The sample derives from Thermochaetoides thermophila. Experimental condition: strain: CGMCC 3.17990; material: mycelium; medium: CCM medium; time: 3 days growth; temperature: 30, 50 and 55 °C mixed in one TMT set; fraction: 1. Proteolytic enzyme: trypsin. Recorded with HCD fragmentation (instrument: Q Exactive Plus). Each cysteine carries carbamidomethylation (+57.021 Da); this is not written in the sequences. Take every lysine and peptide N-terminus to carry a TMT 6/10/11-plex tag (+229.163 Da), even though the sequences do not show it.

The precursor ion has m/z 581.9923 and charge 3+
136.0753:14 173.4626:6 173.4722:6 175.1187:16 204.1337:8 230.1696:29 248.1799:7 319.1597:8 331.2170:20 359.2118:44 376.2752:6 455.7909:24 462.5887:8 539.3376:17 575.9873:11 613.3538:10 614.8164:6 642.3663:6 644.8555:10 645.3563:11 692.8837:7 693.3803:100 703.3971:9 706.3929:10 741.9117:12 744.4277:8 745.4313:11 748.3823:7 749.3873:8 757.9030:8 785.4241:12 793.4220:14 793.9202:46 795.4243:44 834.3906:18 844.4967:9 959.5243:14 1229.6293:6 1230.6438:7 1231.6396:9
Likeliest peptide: EPPKPMSWASR
Certainty: 0.99
Alternatives: none
PTMs: only the fixed ones; Monoisotopic mass: 1742.9544 Da; Error: +0.4 ppm; Matched intensity: 53%; Protein match: Uncharacterized protein (CTHT_0025970, G0S697); Measured neutral mass: 1742.955 Da
Assigned peaks: 693.3803 (y10++), 359.2118 (b1), 230.1696 (whole tag), 455.7909 (b4++), 331.2170 (a1), 834.3906 (y7), 175.1187 (y1), 741.9117 (b9++), 785.4241 (b10++), 575.9873 (precursor-H2O+++), 645.3563 (y9++ 13C), 644.8555 (y9++), 613.3538 (b7++), 706.3929 (b8++), 462.5887 (y10+++)